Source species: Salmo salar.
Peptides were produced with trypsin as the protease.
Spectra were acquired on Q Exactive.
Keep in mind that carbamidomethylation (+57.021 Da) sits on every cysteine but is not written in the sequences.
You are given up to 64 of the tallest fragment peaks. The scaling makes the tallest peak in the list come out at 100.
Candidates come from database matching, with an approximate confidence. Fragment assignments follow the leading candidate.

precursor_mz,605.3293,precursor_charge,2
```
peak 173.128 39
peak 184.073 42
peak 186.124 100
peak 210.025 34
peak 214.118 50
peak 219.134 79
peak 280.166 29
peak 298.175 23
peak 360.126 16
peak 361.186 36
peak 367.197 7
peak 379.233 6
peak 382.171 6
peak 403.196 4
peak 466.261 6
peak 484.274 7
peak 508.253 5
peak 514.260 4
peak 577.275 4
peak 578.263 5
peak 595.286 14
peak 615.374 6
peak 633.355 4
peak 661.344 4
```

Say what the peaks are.
186.124 [a2], 214.118 [b2], 219.134 [y2], 280.166 [internal SPL-H2O], 298.175 [internal SPL], 361.186 [b3], 484.274 [internal PLSVS], 508.253 [b4], 577.275 [b5-H2O], 578.263 [b5-NH3], 595.286 [b5], 615.374 [y6]

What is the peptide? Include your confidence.
NVFFSPLSVSL
Confidence: high
Next best: none in contention

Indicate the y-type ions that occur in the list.
y2 and y6.

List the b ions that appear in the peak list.
b2, b3, b4 and b5.

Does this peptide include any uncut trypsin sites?
No, none.